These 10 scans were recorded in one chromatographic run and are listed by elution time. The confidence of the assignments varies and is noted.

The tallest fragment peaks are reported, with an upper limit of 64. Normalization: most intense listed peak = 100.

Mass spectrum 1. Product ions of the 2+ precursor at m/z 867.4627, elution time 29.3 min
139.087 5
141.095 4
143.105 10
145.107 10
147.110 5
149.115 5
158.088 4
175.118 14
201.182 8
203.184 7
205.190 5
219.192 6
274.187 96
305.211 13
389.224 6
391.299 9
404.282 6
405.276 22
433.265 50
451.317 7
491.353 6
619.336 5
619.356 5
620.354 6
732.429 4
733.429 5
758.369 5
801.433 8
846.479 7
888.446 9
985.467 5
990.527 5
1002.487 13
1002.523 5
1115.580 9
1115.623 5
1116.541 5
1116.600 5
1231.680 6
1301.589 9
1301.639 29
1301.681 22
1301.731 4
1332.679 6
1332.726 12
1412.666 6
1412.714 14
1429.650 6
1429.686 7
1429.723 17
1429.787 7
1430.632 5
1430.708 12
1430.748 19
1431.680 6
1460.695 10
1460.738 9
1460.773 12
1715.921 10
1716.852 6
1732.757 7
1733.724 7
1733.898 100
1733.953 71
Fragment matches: y1 (175.118), y2 (274.187), y7 (801.433), y8 (888.446), y9 (1002.487), y10 (1115.580), y11 (1301.639), b1 (433.265), b2 (619.356), b3 (732.429), b4 (846.479), b6 (990.527), b8 (1231.680), b10 (1460.738), y9-NH3 (985.467), a1 (405.276), cleaved tag (305.211)
Best match: (itraq8)-QWLNSGQINDVR - very high
Error: -3.2 ppm | Matched intensity: 37% | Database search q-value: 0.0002 | Protein match: Protein phosphatase 1 regulatory subunit (PPP1R12A, A0ABI7X3W1) | Protein positions: 183-194 | Species: Felis catus

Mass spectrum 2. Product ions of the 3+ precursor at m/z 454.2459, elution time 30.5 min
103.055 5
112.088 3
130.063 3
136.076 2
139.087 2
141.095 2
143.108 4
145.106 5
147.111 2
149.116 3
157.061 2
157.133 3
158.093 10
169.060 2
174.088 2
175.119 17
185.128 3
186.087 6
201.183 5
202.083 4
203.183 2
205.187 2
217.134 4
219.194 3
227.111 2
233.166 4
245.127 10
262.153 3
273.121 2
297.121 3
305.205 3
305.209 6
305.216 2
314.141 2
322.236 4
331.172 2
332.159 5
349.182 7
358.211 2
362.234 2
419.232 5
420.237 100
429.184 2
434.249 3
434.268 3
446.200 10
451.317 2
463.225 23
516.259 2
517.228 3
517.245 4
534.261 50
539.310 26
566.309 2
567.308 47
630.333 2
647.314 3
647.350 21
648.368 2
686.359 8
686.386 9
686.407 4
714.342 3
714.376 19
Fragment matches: y1 (175.119), y2 (262.153), y3 (349.182), y4 (463.225), y5 (534.261), y6 (647.350), b1 (420.237), b2 (567.308), b3 (714.376), y1-NH3 (158.093), y2-NH3 (245.127), y3-H2O (331.172), y3-NH3 (332.159), y4-NH3 (446.200), y5-H2O (516.259), a2 (539.310), a3 (686.386), internal-LA-CO (157.133), internal-NS-CO (174.088), internal-LA (185.128), internal-AN (186.087), internal-NS (202.083), internal-ANS (273.121), imm. R-NH3 (112.088)
Best match: (itraq8)-DFFLANSSR - high
Error: +5.1 ppm | Matched intensity: 76% | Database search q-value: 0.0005 | Protein match: Calpain-1 catalytic subunit (IARS1, A0ABI7ZY33) | Protein positions: 551-559 | Species: Felis catus

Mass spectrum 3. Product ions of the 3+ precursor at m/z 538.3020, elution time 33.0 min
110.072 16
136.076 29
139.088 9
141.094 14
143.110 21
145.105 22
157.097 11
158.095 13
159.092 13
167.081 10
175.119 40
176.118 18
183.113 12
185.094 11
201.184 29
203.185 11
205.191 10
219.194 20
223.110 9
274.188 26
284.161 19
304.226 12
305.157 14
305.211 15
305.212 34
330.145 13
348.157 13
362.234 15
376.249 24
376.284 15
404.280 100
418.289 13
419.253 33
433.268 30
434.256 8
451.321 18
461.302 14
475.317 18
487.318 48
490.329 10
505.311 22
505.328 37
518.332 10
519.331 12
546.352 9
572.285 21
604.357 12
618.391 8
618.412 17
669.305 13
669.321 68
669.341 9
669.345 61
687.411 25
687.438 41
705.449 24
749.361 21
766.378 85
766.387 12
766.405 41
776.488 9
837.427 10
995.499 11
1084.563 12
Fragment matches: y1 (175.119), y4 (572.285), y5 (669.341), y6 (766.387), y7 (837.427), y9 (995.499), b1 (404.280), b2 (505.328), b3 (618.412), b4 (705.449), b5 (776.488), y1-NH3 (158.095), y2-NH3 (305.157), y6-NH3 (749.361), b2-H2O (487.318), b4-H2O (687.438), a1 (376.284), internal-PSY-H2O (330.145), internal-PSY (348.157), imm. Y (136.076), cleaved tag (305.212)
Best match: (itraq8)-VTLSAAPPSYFR - very high
Error: -5.3 ppm | Matched intensity: 38% | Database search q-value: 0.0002 | Protein match: Spondin-1 (SPON1, A0ABI7XIF1) | Protein positions: 80-91 | Species: Felis catus

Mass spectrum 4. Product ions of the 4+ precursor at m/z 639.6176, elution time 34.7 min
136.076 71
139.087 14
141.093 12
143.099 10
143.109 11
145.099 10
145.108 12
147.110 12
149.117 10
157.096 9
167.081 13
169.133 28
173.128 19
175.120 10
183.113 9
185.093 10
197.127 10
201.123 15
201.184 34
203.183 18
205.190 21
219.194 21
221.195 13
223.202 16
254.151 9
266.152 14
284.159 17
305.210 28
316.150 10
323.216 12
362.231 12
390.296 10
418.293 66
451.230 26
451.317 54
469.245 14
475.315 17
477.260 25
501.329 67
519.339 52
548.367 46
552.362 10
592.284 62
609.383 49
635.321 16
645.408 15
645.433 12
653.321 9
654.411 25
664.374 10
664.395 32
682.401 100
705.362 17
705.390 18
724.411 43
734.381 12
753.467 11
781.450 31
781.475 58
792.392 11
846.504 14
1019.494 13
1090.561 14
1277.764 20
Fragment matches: y1 (451.317), y2 (552.362), y3 (609.383), y4 (724.411), b1 (418.293), b2 (519.339), b3 (682.401), b4 (781.475), b2-H2O (501.329), b3-H2O (664.395), a1 (390.296), a3 (654.411), internal-VG (157.096), internal-PS-H2O (167.081), internal-VP-CO (169.133), internal-VT-CO (173.128), internal-VT-H2O (183.113), internal-PS (185.093), internal-VP (197.127), internal-VT (201.123), internal-PSV (284.159), internal-TVD (316.150), imm. Y (136.076), cleaved tag (305.210)
Best match: (itraq8)-ITYVPVGGGTPSVVTVDGTK(itraq8) - high
Error: -2.1 ppm | Matched intensity: 54% | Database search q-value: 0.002 | Protein match: Tenascin C (TNC, A0ABI7X4E5) | Protein positions: 1833-1852 | Species: Felis catus

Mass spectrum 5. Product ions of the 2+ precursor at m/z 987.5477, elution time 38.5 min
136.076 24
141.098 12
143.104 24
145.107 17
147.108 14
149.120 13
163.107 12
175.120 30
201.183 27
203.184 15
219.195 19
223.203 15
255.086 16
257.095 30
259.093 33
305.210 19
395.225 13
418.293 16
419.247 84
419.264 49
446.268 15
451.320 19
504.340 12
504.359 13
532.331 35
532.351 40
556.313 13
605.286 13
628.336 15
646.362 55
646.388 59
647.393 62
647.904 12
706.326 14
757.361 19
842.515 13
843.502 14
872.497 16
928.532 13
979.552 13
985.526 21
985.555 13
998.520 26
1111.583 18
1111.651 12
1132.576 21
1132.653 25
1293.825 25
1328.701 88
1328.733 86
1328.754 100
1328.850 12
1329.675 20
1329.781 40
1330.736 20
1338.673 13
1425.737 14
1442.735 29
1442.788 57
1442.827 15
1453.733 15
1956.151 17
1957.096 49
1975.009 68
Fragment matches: y1 (175.120), y4 (446.268), y10 (928.532), y11 (985.555), y14 (1328.733), y15 (1442.788), b1 (419.264), b2 (532.331), b3 (646.388), b5 (842.515), y15-NH3 (1425.737), a2 (504.340)
Best match: (itraq8)-NLNPVFGGSGPALTGLR - high
Error: -9.8 ppm | Matched intensity: 23% | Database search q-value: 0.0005 | Protein match: ubiquitinyl hydrolase 1 (USP8, A0ABI7XGB8) | Protein positions: 762-778 | Species: Felis catus

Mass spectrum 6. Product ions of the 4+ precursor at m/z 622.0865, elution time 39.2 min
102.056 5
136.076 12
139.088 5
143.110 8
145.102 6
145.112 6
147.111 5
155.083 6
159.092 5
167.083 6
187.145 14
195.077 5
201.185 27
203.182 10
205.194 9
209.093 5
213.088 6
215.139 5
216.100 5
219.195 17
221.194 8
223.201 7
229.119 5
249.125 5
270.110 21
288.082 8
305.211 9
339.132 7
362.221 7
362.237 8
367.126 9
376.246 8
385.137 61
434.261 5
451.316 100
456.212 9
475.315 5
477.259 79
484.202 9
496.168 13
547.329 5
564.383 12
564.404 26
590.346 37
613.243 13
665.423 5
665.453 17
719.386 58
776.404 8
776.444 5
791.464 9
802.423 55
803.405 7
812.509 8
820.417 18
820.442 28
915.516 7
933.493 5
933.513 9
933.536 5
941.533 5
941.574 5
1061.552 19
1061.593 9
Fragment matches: y1 (451.316), y2 (564.404), y3 (665.453), y4 (812.509), y5 (941.574), b1 (362.237), b2 (477.259), b3 (590.346), b4 (719.386), b5 (820.442), b6 (933.513), b7 (1061.593), b5-H2O (802.423), b6-H2O (915.516), internal-PG (155.083), internal-TL-CO (187.145), internal-TL (215.139), internal-DL (229.119), internal-FT (249.125), internal-PGD (270.110), internal-GDD (288.082), internal-PGDD (385.137), internal-PGDDV (484.202), imm. E (102.056), cleaved tag (305.211)
Best match: (itraq8)-GDLETLQPGDDVEFTIK(itraq8) - very high
Error: -1.6 ppm | Matched intensity: 64% | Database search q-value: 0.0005 | Protein match: Cold shock domain containing E1 (CSDE1, A0ABI7YGP8) | Protein positions: 233-249 | Species: Felis catus

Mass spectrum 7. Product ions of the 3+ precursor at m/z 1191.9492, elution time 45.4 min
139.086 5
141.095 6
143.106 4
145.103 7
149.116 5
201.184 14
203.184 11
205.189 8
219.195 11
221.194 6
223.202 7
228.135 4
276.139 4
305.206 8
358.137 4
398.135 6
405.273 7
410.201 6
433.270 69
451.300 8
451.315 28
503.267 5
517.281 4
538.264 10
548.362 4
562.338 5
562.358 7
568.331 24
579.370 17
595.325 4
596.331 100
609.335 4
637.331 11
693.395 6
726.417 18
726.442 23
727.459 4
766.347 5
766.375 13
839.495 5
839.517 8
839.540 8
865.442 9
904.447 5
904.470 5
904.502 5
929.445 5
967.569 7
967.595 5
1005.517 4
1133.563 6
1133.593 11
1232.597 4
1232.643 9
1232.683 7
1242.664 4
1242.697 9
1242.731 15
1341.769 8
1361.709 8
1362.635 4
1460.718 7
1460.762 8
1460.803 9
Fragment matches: y1 (451.315), y2 (579.370), y3 (726.442), y4 (839.540), y5 (967.595), y7 (1242.731), y8 (1341.769), b1 (433.270), b2 (596.331), b3 (693.395), b5 (904.470), b6 (1005.517), b7 (1133.593), b8 (1232.643), b9 (1361.709), b10 (1460.762), y2-NH3 (562.358), a1 (405.273), a2 (568.331), internal-QV (228.135), internal-QND (358.137), internal-PPNT (410.201), internal-PPNTQ (538.264), internal-PPNTQV (637.331)
Best match: (itraq8)-QYPPNTQVEVQNDGAESAVFQQLFQK(itraq8) - very high
Error: -2.9 ppm | Matched intensity: 59% | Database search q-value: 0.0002 | Protein match: Villin-1 (VIL1, A0ABI7YPH3) | Protein positions: 323-348 | Species: Felis catus

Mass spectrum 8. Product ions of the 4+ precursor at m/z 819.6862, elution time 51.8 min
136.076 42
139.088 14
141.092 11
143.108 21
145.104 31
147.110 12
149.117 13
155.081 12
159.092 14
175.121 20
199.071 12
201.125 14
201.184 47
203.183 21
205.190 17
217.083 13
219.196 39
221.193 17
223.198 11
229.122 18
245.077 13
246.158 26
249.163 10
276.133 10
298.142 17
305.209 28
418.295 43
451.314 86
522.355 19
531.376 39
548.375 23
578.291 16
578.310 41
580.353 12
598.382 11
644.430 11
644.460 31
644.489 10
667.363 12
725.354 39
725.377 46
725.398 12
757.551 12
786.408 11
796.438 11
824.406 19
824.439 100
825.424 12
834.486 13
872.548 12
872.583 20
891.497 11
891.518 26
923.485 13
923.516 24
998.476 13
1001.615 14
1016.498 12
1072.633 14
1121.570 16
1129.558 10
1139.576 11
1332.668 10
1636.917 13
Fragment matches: y1 (451.314), y2 (522.355), y5 (834.486), y6 (891.518), b3 (578.310), b4 (725.377), b5 (824.439), b6 (923.516), b8 (1139.576), y10-H2O(2+) (667.363), y13-NH3(2+) (796.438), b8-H2O (1121.570), internal-GFA (276.133), cleaved tag (305.209)
Best match: (itraq8)-SADFVVESVGSEVGSLGFAIEGPSQAK(itraq8) - high
Error: -0.8 ppm | Matched intensity: 33% | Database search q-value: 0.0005 | Protein match: Calponin-homology (CH) domain-containing protein (FLNB, A0ABI7YC43) | Protein positions: 567-593 | Species: Felis catus

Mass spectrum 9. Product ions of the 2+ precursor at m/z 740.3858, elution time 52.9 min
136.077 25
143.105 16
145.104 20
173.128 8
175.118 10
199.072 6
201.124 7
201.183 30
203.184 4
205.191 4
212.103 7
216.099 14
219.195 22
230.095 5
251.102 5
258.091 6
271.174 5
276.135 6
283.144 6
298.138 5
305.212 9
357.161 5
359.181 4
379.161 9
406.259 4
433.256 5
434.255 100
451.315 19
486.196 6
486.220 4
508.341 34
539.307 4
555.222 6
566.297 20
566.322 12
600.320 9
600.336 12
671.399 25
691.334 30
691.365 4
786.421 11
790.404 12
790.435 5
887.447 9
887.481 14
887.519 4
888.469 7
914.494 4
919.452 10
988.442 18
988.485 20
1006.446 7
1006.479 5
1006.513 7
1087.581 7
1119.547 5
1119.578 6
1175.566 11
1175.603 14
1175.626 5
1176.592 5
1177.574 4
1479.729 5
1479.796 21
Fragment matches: y1 (175.118), y4 (566.322), b2 (539.307), y2-NH3 (271.174), cleaved tag (305.212)
Best match: (itraq8)-SFLM(ox)DFMLR - low; or (itraq8)-EEQVEGTVER - very low

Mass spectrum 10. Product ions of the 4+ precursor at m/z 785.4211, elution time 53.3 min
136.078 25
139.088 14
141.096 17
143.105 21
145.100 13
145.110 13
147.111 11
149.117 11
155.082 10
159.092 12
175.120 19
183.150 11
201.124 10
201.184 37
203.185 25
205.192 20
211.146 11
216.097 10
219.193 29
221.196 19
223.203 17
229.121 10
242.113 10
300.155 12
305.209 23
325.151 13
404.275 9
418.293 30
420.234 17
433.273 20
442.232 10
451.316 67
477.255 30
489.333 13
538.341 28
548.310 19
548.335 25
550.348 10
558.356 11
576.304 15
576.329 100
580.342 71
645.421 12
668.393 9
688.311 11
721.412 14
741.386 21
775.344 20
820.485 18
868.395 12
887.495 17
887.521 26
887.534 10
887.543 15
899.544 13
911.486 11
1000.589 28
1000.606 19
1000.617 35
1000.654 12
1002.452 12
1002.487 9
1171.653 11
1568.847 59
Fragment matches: y1 (451.316), b1 (433.273), b2 (580.342), b5 (887.534), b6 (1000.617), y4-NH3 (721.412)
Best match: (itraq8)-QFPPILVVLASAASEDDDVEEASK(itraq8) - high
Error: -1.3 ppm | Matched intensity: 17% | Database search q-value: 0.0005 | Protein match: VWFA domain-containing protein (COL6A6, A0ABI7ZNB0) | Protein positions: 132-155 | Species: Felis catus

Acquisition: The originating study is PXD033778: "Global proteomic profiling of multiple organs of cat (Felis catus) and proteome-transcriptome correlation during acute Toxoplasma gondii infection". Taxon: Felis catus. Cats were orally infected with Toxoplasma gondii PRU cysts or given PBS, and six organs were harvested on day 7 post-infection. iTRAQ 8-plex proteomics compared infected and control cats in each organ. The proteins had been digested by trypsin. Tandem mass spectra were obtained on TripleTOF 5600.